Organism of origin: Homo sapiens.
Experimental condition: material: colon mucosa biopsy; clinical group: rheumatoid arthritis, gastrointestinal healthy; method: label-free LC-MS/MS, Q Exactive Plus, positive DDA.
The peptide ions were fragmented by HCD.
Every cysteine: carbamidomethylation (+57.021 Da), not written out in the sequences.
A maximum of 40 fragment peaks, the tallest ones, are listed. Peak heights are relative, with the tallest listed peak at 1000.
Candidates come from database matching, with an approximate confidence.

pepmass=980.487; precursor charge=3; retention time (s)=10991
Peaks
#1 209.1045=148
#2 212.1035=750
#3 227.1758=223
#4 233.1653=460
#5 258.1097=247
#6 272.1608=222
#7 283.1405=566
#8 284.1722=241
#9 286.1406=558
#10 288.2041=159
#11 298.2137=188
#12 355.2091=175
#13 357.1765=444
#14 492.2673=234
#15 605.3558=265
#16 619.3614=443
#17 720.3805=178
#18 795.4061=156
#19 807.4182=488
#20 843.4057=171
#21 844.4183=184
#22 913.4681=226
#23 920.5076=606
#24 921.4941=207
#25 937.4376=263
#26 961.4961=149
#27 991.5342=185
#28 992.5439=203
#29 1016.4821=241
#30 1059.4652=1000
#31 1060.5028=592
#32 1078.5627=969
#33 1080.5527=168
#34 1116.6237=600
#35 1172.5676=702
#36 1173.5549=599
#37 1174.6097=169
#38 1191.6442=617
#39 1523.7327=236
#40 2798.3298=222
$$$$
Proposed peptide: [+42.0106]-ADALTNAVAHVDDMPNALSALSDLHAHK
Match probability: 0.90
PTMs: acetylation on the N-terminus | Calculated monoisotopic mass: 2938.4243 Da | Bond coverage: 10 of 27 | Source protein: Hemoglobin subunit alpha (HBA1, P69905) | Location: 64-91 | Stretches of unproven order: A1-A17, H27-K28
Fragment assignments:
int(ALS) 272.1608
int(PNA) 283.1405
y2 284.1722
y3 355.2091
y4 492.2673
y5 605.3558
y6 720.3805
y7 807.4182
y8 920.5076
y9 991.5342
y9 M+1 992.5439
y10 1078.5627
y11-NH3 1174.6097
y11 1191.6442